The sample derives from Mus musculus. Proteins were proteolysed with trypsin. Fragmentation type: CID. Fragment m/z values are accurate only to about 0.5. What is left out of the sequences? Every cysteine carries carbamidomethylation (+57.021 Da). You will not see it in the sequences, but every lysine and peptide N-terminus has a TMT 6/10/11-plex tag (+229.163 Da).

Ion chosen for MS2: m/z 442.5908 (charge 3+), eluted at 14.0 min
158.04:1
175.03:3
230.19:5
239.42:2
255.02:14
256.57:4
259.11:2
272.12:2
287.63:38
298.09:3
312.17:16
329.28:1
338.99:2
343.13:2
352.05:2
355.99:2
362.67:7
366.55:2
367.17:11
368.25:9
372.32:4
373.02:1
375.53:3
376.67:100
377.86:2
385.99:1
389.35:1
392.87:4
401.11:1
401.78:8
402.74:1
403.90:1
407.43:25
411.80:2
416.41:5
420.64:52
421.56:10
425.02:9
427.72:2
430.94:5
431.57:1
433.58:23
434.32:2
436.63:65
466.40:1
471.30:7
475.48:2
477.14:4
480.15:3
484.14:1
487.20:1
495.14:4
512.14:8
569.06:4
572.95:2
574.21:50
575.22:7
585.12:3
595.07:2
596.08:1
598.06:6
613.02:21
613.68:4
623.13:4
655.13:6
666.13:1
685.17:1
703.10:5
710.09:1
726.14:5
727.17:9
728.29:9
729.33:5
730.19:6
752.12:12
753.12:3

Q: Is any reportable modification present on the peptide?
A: No.

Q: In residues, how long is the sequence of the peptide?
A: The peptide is 7 residues long.

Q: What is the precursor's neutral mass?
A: That works out to 1324.751 Da: (m/z − 1.00728) × 3.

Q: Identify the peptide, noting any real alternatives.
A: HQQEPTK [very high, 99%]

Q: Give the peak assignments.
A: 574.21 = y3+; 287.63 = y3++; 480.15 = y6++; 367.17 = b1+; 495.14 = b2+; 623.13 = b3+; 312.17 = b3++; 752.12 = b4+; 376.67 = b4++; 425.02 = b5++; 407.43 = y5-H2O++; 436.63 = precursor-H2O+++; 575.22 = y3+ M+1; 753.12 = b4+ M+1

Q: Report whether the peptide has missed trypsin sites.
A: Missed cleavages: none.

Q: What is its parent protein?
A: VPS35 endosomal protein-sorting factor-like (Vps35l, Q8BWQ6), residues 596 to 602.

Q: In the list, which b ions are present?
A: b1, b2, b3, b4 and b5.